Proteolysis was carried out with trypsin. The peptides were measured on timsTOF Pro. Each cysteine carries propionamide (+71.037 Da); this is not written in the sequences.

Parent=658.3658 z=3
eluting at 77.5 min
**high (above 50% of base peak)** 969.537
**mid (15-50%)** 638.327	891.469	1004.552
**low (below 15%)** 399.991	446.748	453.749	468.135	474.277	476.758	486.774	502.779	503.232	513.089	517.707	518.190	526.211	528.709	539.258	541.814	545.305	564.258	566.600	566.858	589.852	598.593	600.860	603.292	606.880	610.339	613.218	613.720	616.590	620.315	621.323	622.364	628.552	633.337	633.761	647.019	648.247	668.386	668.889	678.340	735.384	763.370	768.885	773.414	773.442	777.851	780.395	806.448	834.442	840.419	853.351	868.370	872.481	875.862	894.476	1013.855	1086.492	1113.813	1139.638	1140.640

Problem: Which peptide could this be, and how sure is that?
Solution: NHLSSVPVGLPVDLQELR (confidence 0.99)

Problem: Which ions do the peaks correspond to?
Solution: 545.31 -> y4, 773.41 -> y6, 872.48 -> y7, 969.54 -> y8, 541.81 -> y9^2+, 1139.64 -> y10, 668.39 -> y12^2+, 539.26 -> b5, 638.33 -> b6, 735.38 -> b7, 834.44 -> b8, 891.47 -> b9, 1004.55 -> b10, 502.78 -> b10^2+, 476.76 -> y8-NH3^2+, 620.32 -> b6-H2O, 806.45 -> a8

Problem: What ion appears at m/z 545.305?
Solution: The ion at m/z 545.305 is y4, corresponding to the last 4 residues (QELR), charge 1+.

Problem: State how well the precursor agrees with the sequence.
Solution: The deviation from the calculated m/z of 658.3653 is +0.7 ppm.